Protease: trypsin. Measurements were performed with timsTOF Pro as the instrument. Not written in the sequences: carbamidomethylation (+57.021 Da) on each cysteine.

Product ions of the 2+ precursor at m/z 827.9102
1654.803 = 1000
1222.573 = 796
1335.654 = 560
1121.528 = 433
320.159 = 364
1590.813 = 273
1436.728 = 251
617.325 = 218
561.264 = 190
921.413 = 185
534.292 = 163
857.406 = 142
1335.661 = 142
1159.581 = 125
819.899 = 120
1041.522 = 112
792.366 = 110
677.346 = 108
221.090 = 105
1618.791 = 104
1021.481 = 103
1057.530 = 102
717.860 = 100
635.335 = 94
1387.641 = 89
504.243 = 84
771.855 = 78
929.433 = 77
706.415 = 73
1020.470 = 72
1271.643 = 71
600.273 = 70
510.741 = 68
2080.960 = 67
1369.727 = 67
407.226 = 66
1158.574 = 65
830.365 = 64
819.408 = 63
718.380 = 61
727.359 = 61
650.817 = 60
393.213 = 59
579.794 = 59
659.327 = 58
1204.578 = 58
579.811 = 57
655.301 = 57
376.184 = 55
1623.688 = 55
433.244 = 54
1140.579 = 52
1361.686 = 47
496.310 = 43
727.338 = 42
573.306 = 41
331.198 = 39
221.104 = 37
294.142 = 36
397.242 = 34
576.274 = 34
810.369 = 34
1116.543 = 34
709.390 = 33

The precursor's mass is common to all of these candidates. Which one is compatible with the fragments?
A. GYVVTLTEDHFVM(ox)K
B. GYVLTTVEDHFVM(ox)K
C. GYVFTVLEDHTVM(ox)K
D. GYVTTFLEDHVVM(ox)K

B, i.e. GYVLTTVEDHFVM(ox)K.

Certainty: 0.99
Annotated peaks: 221.090 b2, 320.159 b3, 376.184 y3-NH3, 393.213 y3, 433.244 b4, 510.741 y8++, 534.292 b5, 561.264 y9++, 617.325 b6-H2O, 635.335 b6, 659.327 y11-H2O++, 677.346 y5, 717.860 y12++, 792.366 y6, 819.408 precursor-NH3++, 857.406 y7-CH4SO, 921.413 y7, 1020.470 y8, 1057.530 y9-CH4SO, 1121.528 y9, 1158.574 y10-CH4SO, 1204.578 y10-H2O, 1222.573 y10, 1335.661 y11, 1361.686 b12, 1654.803 precursor